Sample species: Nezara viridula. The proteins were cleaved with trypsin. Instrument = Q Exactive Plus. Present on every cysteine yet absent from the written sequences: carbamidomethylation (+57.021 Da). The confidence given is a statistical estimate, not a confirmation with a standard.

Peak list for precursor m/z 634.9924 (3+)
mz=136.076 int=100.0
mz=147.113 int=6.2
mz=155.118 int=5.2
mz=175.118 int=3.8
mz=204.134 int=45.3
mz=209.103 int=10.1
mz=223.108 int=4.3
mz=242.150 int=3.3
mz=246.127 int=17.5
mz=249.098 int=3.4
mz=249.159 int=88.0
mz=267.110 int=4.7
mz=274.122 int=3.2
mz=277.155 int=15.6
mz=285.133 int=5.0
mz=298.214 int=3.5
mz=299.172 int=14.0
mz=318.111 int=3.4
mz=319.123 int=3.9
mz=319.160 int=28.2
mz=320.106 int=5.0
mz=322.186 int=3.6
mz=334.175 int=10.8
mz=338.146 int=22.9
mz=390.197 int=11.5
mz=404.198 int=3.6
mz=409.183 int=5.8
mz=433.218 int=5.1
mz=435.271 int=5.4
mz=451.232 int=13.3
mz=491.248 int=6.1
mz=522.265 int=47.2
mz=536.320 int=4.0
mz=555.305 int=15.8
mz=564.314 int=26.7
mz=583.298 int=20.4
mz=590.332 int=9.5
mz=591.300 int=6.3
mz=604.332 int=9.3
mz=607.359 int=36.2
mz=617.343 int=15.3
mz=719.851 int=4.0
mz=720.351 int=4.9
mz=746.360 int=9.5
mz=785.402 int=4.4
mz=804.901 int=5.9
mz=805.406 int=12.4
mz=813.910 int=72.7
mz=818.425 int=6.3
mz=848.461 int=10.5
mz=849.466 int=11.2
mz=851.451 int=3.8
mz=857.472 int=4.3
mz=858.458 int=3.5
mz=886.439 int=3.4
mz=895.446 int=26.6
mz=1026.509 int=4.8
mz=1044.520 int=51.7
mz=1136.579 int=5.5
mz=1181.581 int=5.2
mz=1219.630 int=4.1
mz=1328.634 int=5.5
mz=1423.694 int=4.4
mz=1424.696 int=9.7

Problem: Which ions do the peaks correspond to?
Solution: [(136.076, "Y immonium"), (249.159, "a2"), (813.910, "y15^2+"), (1044.520, "y10"), (204.134, "y2"), (319.160, "y3"), (895.446, "y16^2+"), (246.127, "y5^2+"), (277.155, "b2"), (299.172, "internal-GLQ"), (805.406, "y15-NH3^2+"), (390.197, "y4"), (334.175, "b3"), (604.332, "y6"), (591.300, "y11^2+"), (818.425, "y8"), (147.113, "y1"), (491.248, "y5"), (804.901, "y15-H2O^2+"), (1328.634, "y12"), (1181.581, "y11"), (285.133, "internal-FH"), (720.351, "y13-NH3^2+"), (1026.509, "y10-H2O"), (785.402, "y14^2+"), (719.851, "y13-H2O^2+"), (886.439, "y16-H2O^2+"), (242.150, "internal-LQ")]

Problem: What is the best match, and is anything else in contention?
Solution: LYGLQFHPEVDLTAN(+0.98)GK (prob. 0.99)

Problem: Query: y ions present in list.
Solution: y1, y2, y3, y4, y5, y6, y8, y10, y11, y12, y14, y15 and y16.